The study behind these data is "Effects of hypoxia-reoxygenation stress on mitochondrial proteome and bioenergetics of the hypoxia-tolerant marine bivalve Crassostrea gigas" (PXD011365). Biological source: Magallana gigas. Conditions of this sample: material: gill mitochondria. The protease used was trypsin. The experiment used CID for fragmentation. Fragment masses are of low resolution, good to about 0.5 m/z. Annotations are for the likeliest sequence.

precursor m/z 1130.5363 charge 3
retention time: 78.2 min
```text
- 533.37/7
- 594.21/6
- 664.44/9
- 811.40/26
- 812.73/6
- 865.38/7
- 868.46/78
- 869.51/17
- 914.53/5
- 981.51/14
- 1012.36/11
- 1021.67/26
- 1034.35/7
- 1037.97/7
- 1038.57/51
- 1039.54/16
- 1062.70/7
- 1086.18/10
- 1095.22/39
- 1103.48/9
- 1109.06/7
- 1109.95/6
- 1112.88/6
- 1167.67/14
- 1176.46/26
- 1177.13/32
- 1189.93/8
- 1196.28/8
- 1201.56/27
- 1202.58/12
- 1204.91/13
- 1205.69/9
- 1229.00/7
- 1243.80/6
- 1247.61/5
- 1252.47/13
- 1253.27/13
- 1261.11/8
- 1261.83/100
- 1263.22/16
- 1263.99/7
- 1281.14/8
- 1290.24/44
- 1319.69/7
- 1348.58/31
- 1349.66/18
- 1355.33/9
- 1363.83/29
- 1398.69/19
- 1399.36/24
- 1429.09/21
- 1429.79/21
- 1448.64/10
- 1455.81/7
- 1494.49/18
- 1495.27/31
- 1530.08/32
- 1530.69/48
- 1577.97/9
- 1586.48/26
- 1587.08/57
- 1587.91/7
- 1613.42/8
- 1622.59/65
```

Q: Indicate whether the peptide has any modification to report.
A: Yes (oxidation on M1 and oxidation on M3).

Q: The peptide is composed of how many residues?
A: Its length is 31 residues.

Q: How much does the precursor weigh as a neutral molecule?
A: Neutral mass: 3388.587 Da; formula: (m/z − 1.00728) × 3.

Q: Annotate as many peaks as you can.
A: 533.37: y5 | 664.44: y6 +M | 811.40: y7 +F | 868.46: y8 +G | 981.51: y9 +L | 1038.57: y10 +G | 1201.56: y11 +Y | 1348.58: y12 +F | 1103.48: y20^2+ | 1189.93: y22^2+ +DG | 1263.22: y23^2+ +F | 1319.69: y24^2+ +L | 1355.33: y25^2+ +A | 1398.69: y26^2+ +S | 594.21: b5 | 865.38: b8 +SAL | 1012.36: b9 +F | 914.53: b17^2+ | 1021.67: b19^2+ +DV | 1095.22: b20^2+ +F | 1176.46: b21^2+ +Y | 1204.91: b22^2+ +G | 1261.83: b23^2+ +L | 1290.24: b24^2+ +G | 1363.83: b25^2+ +F | 1429.09: b26^2+ +M | 1494.49: b27^2+ +M | 1530.08: b28^2+ +A | 1587.08: b29^2+ +L | 1622.59: b30^2+ +A | 1086.18: b20-H2O^2+ | 1167.67: b21-H2O^2+ | 1252.47: b23-H2O^2+ | 1281.14: b24-H2O^2+ | 1613.42: b30-H2O^2+ or y30-NH3^2+ | 869.51: y8 isotope | 1039.54: y10 isotope | 1202.58: y11 isotope | 1349.66: y12 isotope

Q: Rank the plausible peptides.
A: M(+15.99)DM(+15.99)AISALFDGDLSKAEDVFYGLGFMMALAK - secure, 99%